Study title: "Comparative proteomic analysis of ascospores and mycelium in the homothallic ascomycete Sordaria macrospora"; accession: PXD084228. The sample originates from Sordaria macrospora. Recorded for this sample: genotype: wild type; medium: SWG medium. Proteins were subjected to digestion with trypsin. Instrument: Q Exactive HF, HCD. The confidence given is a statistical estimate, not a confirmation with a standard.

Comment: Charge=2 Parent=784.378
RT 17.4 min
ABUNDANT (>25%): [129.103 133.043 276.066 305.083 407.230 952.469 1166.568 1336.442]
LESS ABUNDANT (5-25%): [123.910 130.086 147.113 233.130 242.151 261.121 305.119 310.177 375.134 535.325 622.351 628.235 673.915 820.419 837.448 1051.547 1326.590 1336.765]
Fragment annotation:
147.113 → y1
310.177 → y2
407.230 → y3
535.325 → y4
622.351 → y5
837.448 → y7
952.469 → y8
1051.547 → y9
1166.568 → y10
1326.590 → y11
242.151 → b3
129.103 → y1-H2O
130.086 → y1-NH3
820.419 → y7-NH3
276.066 → internal-C(cam)D
375.134 → internal-C(cam)DV
133.043 → imm C(cam)
Top hit: AGIC(cam)DVDQSSKPYK (confidence 99%)
PTMs: carbamidomethylation on C4
Theoretical neutral mass: 1566.7348 Da
Intensity explained: 78%
Bonds covered: 10 of 13
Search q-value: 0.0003
Taxon: Sordaria macrospora
Residues the ladder does not order: A1-I3, Q8-S9